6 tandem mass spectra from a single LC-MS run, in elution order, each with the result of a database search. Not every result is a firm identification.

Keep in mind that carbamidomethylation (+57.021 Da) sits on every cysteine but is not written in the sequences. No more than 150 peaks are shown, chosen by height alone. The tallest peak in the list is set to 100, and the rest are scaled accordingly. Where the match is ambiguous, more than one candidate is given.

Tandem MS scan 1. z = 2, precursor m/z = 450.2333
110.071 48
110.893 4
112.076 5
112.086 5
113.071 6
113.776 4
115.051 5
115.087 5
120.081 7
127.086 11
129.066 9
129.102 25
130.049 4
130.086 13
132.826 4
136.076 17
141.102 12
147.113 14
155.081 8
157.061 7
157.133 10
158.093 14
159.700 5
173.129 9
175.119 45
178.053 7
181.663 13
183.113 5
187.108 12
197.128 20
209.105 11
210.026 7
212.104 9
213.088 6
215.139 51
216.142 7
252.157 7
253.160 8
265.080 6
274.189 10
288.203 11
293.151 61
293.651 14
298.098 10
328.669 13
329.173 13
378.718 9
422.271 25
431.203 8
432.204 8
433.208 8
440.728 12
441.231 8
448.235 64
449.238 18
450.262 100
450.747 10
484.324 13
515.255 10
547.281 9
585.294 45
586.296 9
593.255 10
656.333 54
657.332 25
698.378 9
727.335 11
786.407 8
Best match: ELAHCLR isolated at M+1
P(correct): 99%
Mods: only the fixed ones
Formula: C37H63N13O11S
Theoretical neutral mass: 897.4491 Da
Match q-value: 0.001
Protein's organism: Mycobacterium tuberculosis
Interpreted peaks:
110.071  immonium H
112.086  immonium R-NH3
158.093  y1-NH3
175.119  y1
209.105  internal AH
215.139  a2
216.142  a2 isotope
288.203  y2
293.151  y4++
293.651  y4++ isotope
298.098  internal HC
328.669  y5++
329.173  y5++ isotope
440.728  p-H2O++
441.231  p-H2O++ isotope
448.235  y3
449.238  y3 isotope
585.294  y4
586.296  y4 isotope
593.255  b5-H2O
656.333  y5
657.332  y5 isotope

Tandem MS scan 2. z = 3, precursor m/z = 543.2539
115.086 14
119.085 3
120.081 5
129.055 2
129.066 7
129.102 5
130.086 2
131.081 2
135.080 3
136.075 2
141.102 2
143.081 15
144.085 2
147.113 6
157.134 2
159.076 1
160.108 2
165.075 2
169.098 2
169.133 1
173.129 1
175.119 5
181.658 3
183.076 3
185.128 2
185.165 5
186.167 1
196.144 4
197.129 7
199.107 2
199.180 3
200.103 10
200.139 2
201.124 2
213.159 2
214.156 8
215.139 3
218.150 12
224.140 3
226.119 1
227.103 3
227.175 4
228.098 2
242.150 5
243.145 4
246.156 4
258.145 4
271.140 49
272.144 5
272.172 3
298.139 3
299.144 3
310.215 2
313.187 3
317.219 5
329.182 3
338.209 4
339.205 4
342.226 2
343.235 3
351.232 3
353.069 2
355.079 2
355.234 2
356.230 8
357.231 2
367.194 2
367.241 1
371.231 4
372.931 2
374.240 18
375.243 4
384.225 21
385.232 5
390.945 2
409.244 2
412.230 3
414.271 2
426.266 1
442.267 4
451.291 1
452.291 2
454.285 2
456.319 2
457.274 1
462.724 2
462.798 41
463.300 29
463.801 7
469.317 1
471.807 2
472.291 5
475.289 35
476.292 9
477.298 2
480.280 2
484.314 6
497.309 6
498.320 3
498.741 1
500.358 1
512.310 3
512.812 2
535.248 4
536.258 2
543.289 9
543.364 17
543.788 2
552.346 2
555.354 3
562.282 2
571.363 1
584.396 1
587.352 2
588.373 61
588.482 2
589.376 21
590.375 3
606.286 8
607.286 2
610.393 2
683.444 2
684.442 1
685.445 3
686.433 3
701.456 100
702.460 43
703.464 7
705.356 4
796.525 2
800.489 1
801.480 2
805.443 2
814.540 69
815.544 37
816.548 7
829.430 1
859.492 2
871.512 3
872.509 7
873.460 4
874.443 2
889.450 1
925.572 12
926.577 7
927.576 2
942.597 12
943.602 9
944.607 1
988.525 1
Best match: SAFSMTEPAVASSDAR isolated at M+1
P(correct): 30%
Interpreted peaks:
120.081  immonium F
131.081  a2
159.076  b2
175.119  y1
246.156  y2
535.248  y5
606.286  y6
607.286  y6 isotope
705.356  y7

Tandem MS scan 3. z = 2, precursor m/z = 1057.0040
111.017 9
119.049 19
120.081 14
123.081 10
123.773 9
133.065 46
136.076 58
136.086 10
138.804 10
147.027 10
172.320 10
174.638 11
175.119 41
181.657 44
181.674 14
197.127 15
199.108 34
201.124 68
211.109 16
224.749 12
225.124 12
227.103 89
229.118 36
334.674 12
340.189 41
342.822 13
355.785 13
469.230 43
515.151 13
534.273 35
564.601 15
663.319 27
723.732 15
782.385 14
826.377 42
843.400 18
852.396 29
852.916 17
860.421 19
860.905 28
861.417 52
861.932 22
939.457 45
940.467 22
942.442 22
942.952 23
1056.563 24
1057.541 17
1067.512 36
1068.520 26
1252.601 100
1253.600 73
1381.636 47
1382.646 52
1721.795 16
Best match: EVYPELEGQQIYEMLDR isolated at M+1
P(correct): 99%
Mods: none
Formula: C93H142N22O32S
Theoretical neutral mass: 2110.9881 Da
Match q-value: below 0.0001
Protein's organism: Mycobacterium tuberculosis
Interpreted peaks:
136.076  immonium Y
175.119  y1
199.108  internal PE-CO
201.124  a2
211.109  b2-H2O
227.103  internal PE
229.118  b2
340.189  internal PEL
469.230  internal PELE
534.273  y4
663.319  y5
826.377  y6
852.396  y14-NH3++
860.905  y14++
939.457  y7
940.467  y7 isotope
942.442  y15++
942.952  y15++ isotope
1067.512  y8
1068.520  y8 isotope
1252.601  y10
1253.600  y10 isotope
1381.636  y11
1382.646  y11 isotope

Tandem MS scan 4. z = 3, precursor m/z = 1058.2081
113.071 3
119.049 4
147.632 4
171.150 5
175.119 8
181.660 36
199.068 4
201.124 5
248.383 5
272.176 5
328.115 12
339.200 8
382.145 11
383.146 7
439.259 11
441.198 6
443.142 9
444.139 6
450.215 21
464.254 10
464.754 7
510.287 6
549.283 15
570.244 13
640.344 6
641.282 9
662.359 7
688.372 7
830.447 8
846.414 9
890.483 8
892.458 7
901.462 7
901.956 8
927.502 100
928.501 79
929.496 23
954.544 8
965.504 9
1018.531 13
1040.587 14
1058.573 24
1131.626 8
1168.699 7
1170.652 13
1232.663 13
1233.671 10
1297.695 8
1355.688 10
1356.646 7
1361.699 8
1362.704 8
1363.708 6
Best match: SMYFPGAIAAVQGEAPLLDAEIPAANGVATAR isolated at M+1
P(correct): 55%
Interpreted peaks:
175.119  y1
382.145  b3
439.259  internal PLLD
464.254  y10++
464.754  y10++ isotope
688.372  y7
830.447  y9
927.502  y10
928.501  y10 isotope
929.496  y10 2nd isotope
1040.587  y11
1355.688  y14

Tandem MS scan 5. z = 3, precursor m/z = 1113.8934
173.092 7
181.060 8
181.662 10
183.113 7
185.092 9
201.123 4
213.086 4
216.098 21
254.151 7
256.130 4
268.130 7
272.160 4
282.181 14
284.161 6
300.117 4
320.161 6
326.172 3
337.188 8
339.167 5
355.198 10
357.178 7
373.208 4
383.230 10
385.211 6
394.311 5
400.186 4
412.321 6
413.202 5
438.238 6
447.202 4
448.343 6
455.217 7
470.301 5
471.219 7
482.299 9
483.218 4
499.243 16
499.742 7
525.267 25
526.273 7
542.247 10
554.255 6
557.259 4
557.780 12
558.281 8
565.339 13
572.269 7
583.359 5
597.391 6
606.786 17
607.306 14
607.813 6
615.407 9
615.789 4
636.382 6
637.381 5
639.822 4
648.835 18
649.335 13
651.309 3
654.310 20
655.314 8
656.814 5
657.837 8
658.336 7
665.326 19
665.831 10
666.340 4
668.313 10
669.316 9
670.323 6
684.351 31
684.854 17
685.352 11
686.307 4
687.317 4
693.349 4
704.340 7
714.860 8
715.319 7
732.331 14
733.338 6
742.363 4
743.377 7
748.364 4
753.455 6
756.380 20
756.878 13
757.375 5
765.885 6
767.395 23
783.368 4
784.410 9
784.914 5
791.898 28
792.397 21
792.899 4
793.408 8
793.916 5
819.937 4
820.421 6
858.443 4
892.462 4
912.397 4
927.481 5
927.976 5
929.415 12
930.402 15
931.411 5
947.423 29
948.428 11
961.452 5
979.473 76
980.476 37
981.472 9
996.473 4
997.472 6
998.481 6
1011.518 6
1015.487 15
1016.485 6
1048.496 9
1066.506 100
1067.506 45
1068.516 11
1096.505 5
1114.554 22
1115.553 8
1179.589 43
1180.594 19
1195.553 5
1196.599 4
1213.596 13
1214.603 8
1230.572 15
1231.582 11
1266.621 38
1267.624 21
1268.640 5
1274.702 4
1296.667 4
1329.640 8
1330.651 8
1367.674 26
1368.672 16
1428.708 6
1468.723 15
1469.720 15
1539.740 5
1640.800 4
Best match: SQPSTANGGFPSVVVTAVTATTSISPDIESTW(+3.99)K
P(correct): 90%
Mods: oxidation to kynurenine on W32
Formula: C145H231N37O53
Theoretical neutral mass: 3338.6518 Da
Mass error: +2.0 ppm
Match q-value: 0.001
Protein's organism: Mycobacterium tuberculosis
Interpreted peaks:
173.092  internal TA
183.113  internal VT-H2O
185.092  internal PS
201.123  internal VT
213.086  internal PD
216.098  b2
254.151  internal VTA-H2O
272.160  internal VTA
284.161  internal PSV
300.117  internal SPD
320.161  y2-NH3
326.172  internal PDI
337.188  y2
357.178  internal PSTA
373.208  internal TAVT
383.230  internal PSVV
385.211  internal SISP
400.186  b4
413.202  internal ISPD
438.238  y3
455.217  internal PDIE
471.219  internal PSTAN
482.299  internal PSVVV
483.218  b5-H2O
525.267  y4
526.273  y4 isotope
542.247  internal PDIES
554.255  b6-H2O
572.269  b6
654.310  y5
655.314  y5 isotope
686.307  b7
767.395  y6
929.415  b10-H2O
930.402  b10-NH3
931.411  b10-NH3 isotope
947.423  b10
948.428  b10 isotope
961.452  y8-H2O
979.473  y8
980.476  y8 isotope
981.472  y8 2nd isotope
1048.496  y9-H2O
1066.506  y9
1067.506  y9 isotope
1068.516  y9 2nd isotope
1179.589  y10
1180.594  y10 isotope
1230.572  b13
1231.582  b13 isotope
1266.621  y11
1267.624  y11 isotope
1329.640  b14
1330.651  b14 isotope
1367.674  y12
1368.672  y12 isotope
1428.708  b15
1468.723  y13
1469.720  y13 isotope
1539.740  y14
1640.800  y15

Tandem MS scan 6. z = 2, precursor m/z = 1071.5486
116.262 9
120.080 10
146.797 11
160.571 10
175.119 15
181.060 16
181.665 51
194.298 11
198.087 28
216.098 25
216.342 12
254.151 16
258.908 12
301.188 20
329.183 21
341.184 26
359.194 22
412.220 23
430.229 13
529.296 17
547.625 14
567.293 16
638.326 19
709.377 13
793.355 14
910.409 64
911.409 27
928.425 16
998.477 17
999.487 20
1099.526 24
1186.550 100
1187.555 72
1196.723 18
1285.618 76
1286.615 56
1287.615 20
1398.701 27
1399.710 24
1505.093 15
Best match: ASGLTVSQLVSTAW(+31.99)AAASSFR
P(correct): 85%
Mods: dioxidation on W14
Formula: C93H148N26O32
Theoretical neutral mass: 2141.0753 Da
Mass error: +3.4 ppm
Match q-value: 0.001
Protein's organism: Mycobacterium tuberculosis
Interpreted peaks:
120.080  immonium F
175.119  y1
198.087  b3-H2O
216.098  b3
301.188  a4
329.183  b4
359.194  internal SGLT
412.220  b5-H2O
430.229  b5
529.296  b6
567.293  y5
638.326  y6
910.409  y8-NH3
911.409  y8-NH3 isotope
998.477  y9
999.487  y9 isotope
1099.526  y10
1186.550  y11
1187.555  y11 isotope
1285.618  y12
1286.615  y12 isotope
1287.615  y12 2nd isotope
1398.701  y13
1399.710  y13 isotope

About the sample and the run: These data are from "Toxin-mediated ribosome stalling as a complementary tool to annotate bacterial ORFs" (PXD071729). Species: Mycobacterium tuberculosis H37Rv. The study uses induction of the ribosome-stalling toxin VapC4 in Mycobacterium tuberculosis to find newly synthesized proteins and help annotate open reading frames. A vapC4 expression plasmid was induced (or not) with anhydrotetracycline in a parental strain and a vapBC4 deletion strain, and nascent proteins were labelled and enriched. Proteolytic enzyme: trypsin. Acquisition instrument: Orbitrap Eclipse.